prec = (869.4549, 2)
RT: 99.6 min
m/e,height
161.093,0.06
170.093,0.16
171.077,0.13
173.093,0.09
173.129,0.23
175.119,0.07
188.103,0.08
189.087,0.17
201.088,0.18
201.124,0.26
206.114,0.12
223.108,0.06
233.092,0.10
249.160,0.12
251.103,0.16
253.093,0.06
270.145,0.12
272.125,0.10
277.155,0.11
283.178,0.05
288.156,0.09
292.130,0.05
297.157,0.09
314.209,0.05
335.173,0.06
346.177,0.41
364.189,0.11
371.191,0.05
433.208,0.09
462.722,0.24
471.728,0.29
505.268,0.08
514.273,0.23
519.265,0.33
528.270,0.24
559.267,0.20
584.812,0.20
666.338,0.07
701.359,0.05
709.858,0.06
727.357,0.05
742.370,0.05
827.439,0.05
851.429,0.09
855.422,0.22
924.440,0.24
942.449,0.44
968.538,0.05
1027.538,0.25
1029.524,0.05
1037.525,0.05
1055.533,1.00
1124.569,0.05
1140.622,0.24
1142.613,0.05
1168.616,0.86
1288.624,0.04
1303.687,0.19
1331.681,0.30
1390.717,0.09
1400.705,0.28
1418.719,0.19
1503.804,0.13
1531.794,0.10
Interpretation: AEAMRPAQSILYSLST (prob. 0.90)
Modified residues: none | Calculated monoisotopic mass: 1736.8767 Da | Precursor error: +10.7 ppm | Share of listed intensity explained: 83% | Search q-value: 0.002 | From protein: Vitellogenin (A0A8R2M827) | Protein's organism: Bombyx mori | Residues the ladder does not order: A1-E2, M4-R5, P6-A7, S15-T16
Peak annotations:
1055.53  b10
1168.62  b11
942.45  b9
346.18  int. LYS-H2O
519.27  b10-H2O^2
1331.68  b12
471.73  b9^2
1400.71  b13-H2O
201.12  int. SI
1027.54  a10
462.72  b9-H2O^2
1140.62  a11
528.27  b10^2
924.44  b9-H2O
173.13  int. SI-CO
855.42  b8
584.81  b11^2
559.27  b5
1303.69  a12
1418.72  b13
201.09  b2
189.09  y2-H2O
251.10  int. YS
1503.80  a14
270.15  int. SLS-H2O
249.16  int. LY-CO
364.19  int. LYS
277.16  int. LY
272.13  b3
233.09  int. YS-H2O
1531.79  b14
288.16  int. SLS
1390.72  a13
297.16  int. PAQ
173.09  a2
666.34  b12^2
223.11  int. YS-CO
709.86  b13^2
727.36  b7
314.21  int. SIL
1037.53  b10-H2O

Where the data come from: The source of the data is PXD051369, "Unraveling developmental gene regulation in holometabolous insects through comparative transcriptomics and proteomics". organism=Bombyx mori. Conditions of this sample: material: whole animal; time: egg, freshly laid (white); stage: egg. Digest: trypsin. Setup: Orbitrap Exploris 480, HCD.